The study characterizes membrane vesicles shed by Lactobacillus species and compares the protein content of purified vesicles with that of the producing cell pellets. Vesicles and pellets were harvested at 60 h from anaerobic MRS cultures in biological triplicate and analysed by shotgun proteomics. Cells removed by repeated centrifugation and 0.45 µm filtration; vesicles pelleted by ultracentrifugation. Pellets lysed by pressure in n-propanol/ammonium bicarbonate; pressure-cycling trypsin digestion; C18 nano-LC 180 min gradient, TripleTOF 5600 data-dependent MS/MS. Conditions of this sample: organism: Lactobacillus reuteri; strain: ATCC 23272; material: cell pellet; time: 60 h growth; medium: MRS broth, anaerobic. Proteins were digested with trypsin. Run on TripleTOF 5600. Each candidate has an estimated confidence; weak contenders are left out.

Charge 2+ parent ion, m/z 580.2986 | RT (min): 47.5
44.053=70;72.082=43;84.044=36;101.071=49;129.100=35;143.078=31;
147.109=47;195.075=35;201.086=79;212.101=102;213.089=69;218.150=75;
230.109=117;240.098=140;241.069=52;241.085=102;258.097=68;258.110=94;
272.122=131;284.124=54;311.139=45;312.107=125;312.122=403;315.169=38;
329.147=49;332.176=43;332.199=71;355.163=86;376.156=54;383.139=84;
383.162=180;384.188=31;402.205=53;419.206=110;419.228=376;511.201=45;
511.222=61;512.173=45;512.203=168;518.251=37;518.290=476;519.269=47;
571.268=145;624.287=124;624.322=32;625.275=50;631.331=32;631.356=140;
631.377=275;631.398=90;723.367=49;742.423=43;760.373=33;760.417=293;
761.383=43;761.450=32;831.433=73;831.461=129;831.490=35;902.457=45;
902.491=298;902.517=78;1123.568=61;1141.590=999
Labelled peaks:
mz,ion
147.109,y1+
218.150,y2+
332.199,y3+
419.228,y4+
518.290,y5+
631.377,y6+
760.417,y7+
831.461,y8+
902.491,y9+
258.110,b2+
329.147,b3+
129.100,y1-H2O+
315.169,y3-NH3+
402.205,y4-NH3+
742.423,y7-H2O+
240.098,b2-H2O+
241.085,b2-NH3+
311.139,b3-H2O+
312.122,b3-NH3+
383.162,b4-NH3+
511.222,b5-H2O+
512.203,b5-NH3+
624.287,b6-H2O+
625.275,b6-NH3+
723.367,b7-H2O+
101.071,a1+
230.109,a2+
143.078,int. AA
201.086,int. EA
272.122,int. EAA
72.082,imm V
84.044,imm E-H2O
Possible sequences:
* QEAAEIVSNAK	99%
Calculated mass: 1158.5881 Da | Cleavages seen: 9 of 10 | Protein's organism: Limosilactobacillus reuteri | Measured neutral mass: 1158.583 Da | Order not fixed by the main ion series: Q1-E2